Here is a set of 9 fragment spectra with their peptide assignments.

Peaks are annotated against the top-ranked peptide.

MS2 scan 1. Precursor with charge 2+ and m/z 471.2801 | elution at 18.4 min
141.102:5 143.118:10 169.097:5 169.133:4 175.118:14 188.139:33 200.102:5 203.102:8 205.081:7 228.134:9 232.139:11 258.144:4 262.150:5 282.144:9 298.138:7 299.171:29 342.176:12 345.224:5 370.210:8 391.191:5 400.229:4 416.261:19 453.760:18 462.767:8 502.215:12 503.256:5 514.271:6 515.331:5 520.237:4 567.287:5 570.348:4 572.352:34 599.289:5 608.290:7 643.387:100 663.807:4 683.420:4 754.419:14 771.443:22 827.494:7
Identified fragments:
175.118 → y1
232.139 → y2
345.224 → y3
416.261 → y4
515.331 → y5
572.352 → y6
643.387 → y7
771.443 → y8
299.171 → b2
370.210 → b3
754.419 → y8-NH3
282.144 → b2-NH3
143.118 → a1
462.767 → precursor-NH3^2
200.102 → internal QA
228.134 → internal AGV
Rank 1: (ac)-KQAGVAIGR - 0.99

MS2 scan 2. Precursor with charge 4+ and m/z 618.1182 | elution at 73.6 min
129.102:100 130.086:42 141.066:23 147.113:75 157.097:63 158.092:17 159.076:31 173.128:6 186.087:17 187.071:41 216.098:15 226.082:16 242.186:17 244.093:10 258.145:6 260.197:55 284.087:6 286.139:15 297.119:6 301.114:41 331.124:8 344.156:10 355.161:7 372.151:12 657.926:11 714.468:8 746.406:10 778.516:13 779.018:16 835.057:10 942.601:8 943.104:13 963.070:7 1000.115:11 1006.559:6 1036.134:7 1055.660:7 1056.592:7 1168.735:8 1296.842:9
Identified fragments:
147.113 → y1
260.197 → y2
657.926 → y12^2
714.468 → y13^2
778.516 → y14^2
835.057 → y15^2
942.601 → y17^2
1000.115 → y18^2
157.097 → b2
286.139 → b3
130.086 → y1-NH3
242.186 → y2-H2O
1296.842 → y12-H2O
129.102 → a2
258.145 → a3
141.066 → internal TG-H2O
158.092 → internal NA-CO
159.076 → internal TG
186.087 → internal NA
187.071 → internal GE
216.098 → internal SQ
226.082 → internal EN-H2O
244.093 → internal EN
301.114 → internal GEN
331.124 → internal DSQ
372.151 → internal GENA
779.018 → y14^2 isotope
943.104 → y17^2 isotope
Rank 1: VGENADSQIKLSIKRLVTTGVLK - 0.90

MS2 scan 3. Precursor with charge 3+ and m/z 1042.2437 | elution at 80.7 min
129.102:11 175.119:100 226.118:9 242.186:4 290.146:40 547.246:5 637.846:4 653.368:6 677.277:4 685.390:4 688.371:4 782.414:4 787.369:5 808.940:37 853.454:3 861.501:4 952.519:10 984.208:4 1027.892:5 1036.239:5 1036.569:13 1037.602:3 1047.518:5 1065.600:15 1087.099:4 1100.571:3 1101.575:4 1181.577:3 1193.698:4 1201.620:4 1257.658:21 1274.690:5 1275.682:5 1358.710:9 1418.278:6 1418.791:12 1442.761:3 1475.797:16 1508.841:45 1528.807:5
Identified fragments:
175.119 → y1
290.146 → y2
547.246 → y4
1274.690 → y10
637.846 → y10^2
688.371 → y11^2
808.940 → y14^2
1087.099 → y19^2
653.368 → b6
782.414 → b7
853.454 → b8
952.519 → b9
1065.600 → b10
1193.698 → b11
1508.841 → b14
1418.278 → b26^2
1475.797 → b27^2
787.369 → y6-NH3
1047.518 → y8-NH3
1257.658 → y10-NH3
1358.710 → y11-NH3
1528.807 → y13-NH3
1037.602 → a10
1036.239 → precursor-H2O^3
1036.569 → precursor-NH3^3
226.118 → internal PQ
242.186 → internal LK
1275.682 → y10 isotope
1418.791 → b26^2 isotope
Rank 1: ASPQLREAVLKLSDAGITPLFLTRQEDR - 0.90

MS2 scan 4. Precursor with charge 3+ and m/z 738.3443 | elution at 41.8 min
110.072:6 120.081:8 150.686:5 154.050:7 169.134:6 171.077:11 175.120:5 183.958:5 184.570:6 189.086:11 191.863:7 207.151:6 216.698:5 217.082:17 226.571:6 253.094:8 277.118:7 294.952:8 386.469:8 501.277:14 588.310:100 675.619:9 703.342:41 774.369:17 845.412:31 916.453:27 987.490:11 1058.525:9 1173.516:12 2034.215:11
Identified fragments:
175.120 → y1
501.277 → y5
588.310 → y6
703.342 → y7
774.369 → y8
845.412 → y9
916.453 → y10
987.490 → y11
1058.525 → y12
217.082 → b2
189.086 → a2
253.094 → internal HD
110.072 → imm. H
Rank 1: SEQSNGSVLHDAAAAADSPAGTR selected as M+1 - 0.85

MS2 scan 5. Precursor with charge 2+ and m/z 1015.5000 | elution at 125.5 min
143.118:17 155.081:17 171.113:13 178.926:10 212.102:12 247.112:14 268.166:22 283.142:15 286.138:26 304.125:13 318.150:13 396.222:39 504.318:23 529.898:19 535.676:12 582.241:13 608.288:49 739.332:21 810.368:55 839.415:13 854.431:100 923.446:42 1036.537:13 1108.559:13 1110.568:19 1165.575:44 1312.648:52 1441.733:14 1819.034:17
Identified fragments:
608.288 → y6
739.332 → y7
810.368 → y8
923.446 → y9
1036.537 → y10
1165.575 → y11
1312.648 → y12
854.431 → y16^2
304.125 → b3-H2O
143.118 → internal GL-CO
155.081 → internal PG
171.113 → internal GL
268.166 → internal PGL
396.222 → internal PGLQ
Rank 1: ASYPGLQFEIIAMSTTGDK selected as M+1 - 0.90

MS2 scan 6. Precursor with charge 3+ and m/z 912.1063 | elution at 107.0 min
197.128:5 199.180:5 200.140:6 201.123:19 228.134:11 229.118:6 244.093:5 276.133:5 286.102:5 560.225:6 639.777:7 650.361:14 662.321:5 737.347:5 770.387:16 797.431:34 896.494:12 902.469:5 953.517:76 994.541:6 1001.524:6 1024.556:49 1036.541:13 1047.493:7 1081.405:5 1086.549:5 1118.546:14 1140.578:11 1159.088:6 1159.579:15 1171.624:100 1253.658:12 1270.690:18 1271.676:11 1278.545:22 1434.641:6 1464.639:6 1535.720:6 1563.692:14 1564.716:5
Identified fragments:
650.361 → y5
797.431 → y6
896.494 → y7
953.517 → y8
1024.556 → y9
1171.624 → y10
1270.690 → y11
1159.088 → y19^2
770.387 → b7
1278.545 → b11
639.777 → b11^2
1464.639 → b12
1563.692 → b13
1253.658 → y11-NH3
286.102 → b3-H2O
197.128 → internal PV
228.134 → internal AGV
244.093 → internal EN
276.133 → internal FAG
Rank 1: SSENPVRYGQC(cam)WVFAGVFNTFLR - 0.90

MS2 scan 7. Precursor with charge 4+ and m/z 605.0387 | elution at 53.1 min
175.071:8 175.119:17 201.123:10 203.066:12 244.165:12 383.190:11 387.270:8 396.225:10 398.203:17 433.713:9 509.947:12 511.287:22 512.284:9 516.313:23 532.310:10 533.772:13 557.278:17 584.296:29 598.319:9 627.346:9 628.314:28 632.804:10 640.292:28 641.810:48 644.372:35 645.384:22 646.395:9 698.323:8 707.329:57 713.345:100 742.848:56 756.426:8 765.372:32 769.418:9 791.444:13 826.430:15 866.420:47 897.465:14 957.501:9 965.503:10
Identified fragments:
175.119 → y1
557.278 → y5
628.314 → y6
765.372 → y7
383.190 → y7^2
866.420 → y8
433.713 → y8^2
533.772 → y10^2
584.296 → y11^2
641.810 → y12^2
707.329 → y13^2
742.848 → y14^2
632.804 → y12-H2O^2
698.323 → y13-H2O^2
175.071 → internal SD-CO
201.123 → internal LS
203.066 → internal SD
Rank 1: (carb)-M(ox)ASVGLSDIAMDTTVTHATSHGR - 0.90

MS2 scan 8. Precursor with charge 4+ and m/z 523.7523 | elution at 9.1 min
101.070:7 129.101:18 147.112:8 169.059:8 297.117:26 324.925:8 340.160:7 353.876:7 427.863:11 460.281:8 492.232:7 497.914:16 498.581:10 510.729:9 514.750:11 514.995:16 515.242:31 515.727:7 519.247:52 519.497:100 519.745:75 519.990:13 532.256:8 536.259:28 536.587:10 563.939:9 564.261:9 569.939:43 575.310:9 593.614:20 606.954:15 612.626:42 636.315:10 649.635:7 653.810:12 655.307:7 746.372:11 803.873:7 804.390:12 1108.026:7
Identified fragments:
147.112 → y1
460.281 → y4
575.310 → y5
532.256 → y10^2
653.810 → y12^2
746.372 → y14^2
497.914 → y14^3
803.873 → y15^2
536.259 → y15^3
569.939 → y16^3
593.614 → y17^3
612.626 → y18^3
636.315 → y19^3
655.307 → y20^3
515.242 → b11^2
129.101 → y1-H2O
169.059 → b2-NH3
297.117 → b4-NH3
101.070 → a1
519.247 → precursor-H2O^4
519.497 → precursor-NH3^4
519.745 → precursor-NH3^4 isotope
Rank 1: QGAGATN(deam)GKDKTSGENDGQKK - 0.95

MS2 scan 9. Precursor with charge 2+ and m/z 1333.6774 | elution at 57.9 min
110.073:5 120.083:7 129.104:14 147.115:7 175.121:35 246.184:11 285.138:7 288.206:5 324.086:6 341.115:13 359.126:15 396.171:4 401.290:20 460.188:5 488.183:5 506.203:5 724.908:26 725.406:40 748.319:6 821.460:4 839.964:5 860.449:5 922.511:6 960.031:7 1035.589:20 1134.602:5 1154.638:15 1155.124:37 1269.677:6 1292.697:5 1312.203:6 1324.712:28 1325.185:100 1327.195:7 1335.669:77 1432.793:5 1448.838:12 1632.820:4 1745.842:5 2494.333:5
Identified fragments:
175.121 → y1
288.206 → y2
401.290 → y3
821.460 → y6
922.511 → y7
1035.589 → y8
1292.697 → y10
724.908 → y11^2
960.031 → y15^2
1154.638 → y18^2
359.126 → b3
506.203 → b4
748.319 → b6
341.115 → b3-H2O
488.183 → b4-H2O
1325.185 → precursor-NH3^2
120.083 → imm. F
725.406 → y11^2 isotope
Rank 1: ENDFIEIELDRQELTYQELLR - 0.99

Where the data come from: The biological source of the sample is Homo sapiens. Proteolysis: trypsin. Note that fragmentation was by HCD.